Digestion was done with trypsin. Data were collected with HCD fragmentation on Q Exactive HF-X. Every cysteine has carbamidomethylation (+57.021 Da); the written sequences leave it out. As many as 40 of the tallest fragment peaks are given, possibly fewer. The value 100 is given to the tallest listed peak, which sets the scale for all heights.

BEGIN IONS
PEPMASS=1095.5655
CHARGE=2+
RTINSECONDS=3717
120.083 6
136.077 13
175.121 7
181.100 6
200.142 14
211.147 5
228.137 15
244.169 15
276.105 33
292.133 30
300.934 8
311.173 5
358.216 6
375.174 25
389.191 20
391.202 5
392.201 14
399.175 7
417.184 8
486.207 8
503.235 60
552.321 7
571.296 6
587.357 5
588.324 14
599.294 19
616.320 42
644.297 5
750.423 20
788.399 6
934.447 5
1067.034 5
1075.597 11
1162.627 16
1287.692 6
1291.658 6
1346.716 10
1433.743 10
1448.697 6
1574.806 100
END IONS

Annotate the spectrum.
- y1 +R, 175.12
- y5, 587.36
- y6 +Y, 750.42
- y9 +PID, 1075.60
- y10 +S, 1162.63
- y11 +E, 1291.66
- y13 +PW, 1574.81
- b2 +NL, 228.14
- b3 +M[Oxidation], 375.17
- b4 +Q, 503.24
- b5 +I, 616.32
- b3-64, 311.17
- b4-17, 486.21
- b5-64, 552.32
- b5-17, 599.29
- a2, 200.14
- a5, 588.32
- internal-IP, 211.15
- internal-M[Oxidation]Q, 276.11
- internal-LM[Oxidation]Q, 389.19
- immonium Y, 136.08

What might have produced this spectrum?
NLM[Oxidation]QIPWESPIDYGLLER 99%